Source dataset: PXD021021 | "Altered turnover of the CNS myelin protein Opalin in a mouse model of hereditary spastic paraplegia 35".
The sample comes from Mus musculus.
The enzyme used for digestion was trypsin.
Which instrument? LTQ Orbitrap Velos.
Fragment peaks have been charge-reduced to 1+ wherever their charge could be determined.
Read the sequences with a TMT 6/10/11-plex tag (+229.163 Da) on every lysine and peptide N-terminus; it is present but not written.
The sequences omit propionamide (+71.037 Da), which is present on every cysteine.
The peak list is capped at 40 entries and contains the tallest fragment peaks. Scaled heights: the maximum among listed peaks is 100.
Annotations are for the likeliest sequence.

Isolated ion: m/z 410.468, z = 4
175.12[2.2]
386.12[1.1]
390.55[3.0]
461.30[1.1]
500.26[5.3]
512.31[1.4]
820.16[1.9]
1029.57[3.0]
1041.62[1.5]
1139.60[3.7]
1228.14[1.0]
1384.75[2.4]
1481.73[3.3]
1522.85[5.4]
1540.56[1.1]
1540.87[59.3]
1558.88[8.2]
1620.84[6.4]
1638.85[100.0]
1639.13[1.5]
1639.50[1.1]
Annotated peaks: 175.12 -> y1, 500.26 -> y4, 1029.57 -> y7, 1139.60 -> b6, 512.31 -> b3-H3PO4, 1041.62 -> b6-H3PO4, 1638.85 -> precursor
Assignment: RGS[Phospho]GKDSHTR - 0.60; anything else - 0.40